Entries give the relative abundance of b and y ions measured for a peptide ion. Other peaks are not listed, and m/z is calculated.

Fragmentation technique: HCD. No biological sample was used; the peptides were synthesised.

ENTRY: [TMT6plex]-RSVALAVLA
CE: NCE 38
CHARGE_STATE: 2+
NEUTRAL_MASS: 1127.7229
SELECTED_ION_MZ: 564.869
#Ion m/z  int  label
414.269  100.0  b6 2+
463.803  63.0  b7 2+
827.530  40.0  b6
378.750  23.0  b5 2+
203.139  22.0  y2
926.598  21.0  b7
520.345  11.0  b8 2+
756.493  9.0  b5
322.208  5.0  b4 2+
643.409  4.0  b4
386.271  2.0  b1
$$$$

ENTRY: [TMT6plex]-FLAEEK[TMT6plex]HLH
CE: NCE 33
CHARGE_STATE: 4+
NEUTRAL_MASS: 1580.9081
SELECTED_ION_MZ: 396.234
#Ion m/z  int  label
377.239  100.0  b1
156.077  62.0  y1
490.323  58.0  b2
511.285  19.0  y6 2+
561.360  19.0  b3
546.804  16.0  y7 2+
269.161  14.0  y2
446.764  11.0  y5 2+
382.242  7.0  y4 2+
690.402  6.0  b4
203.614  4.0  y3 2+
406.220  4.0  y3
588.855  4.0  b6 2+
255.164  1.0  y4 3+
364.871  1.0  y7 3+
$$$$

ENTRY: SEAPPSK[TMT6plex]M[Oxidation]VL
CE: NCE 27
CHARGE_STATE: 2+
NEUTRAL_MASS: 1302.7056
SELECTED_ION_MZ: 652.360
#Ion m/z  int  label
508.804  100.0  y7 2+
544.323  19.0  y8 2+
919.548  9.0  y6
217.082  8.0  b2
288.119  7.0  b3
1016.601  7.0  y7
586.813  4.0  b9 2+
385.172  2.0  b4
460.278  2.0  y6 2+
378.206  1.0  y3
537.279  1.0  b8 2+
735.464  1.0  y4
926.514  1.0  b7
$$$$

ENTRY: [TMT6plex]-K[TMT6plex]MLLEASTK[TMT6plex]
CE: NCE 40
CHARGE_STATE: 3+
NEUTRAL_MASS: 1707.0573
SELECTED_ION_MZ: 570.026
#Ion m/z  int  label
416.280  100.0  b3 2+
537.343  76.8  b5 2+
359.738  75.0  b2 2+
635.393  50.0  y4
472.822  48.2  b4 2+
376.276  42.8  y1
294.218  33.9  b1 2+
764.435  33.9  y5
477.323  26.8  y2
572.862  25.0  b6 2+
877.519  19.6  y6
587.428  14.3  b1
616.378  10.7  b7 2+
718.469  8.9  b2
831.553  7.1  b3
990.603  7.1  y7
1073.679  7.1  b5
1121.644  7.1  y8
944.637  5.4  b4
1144.716  3.6  b6
$$$$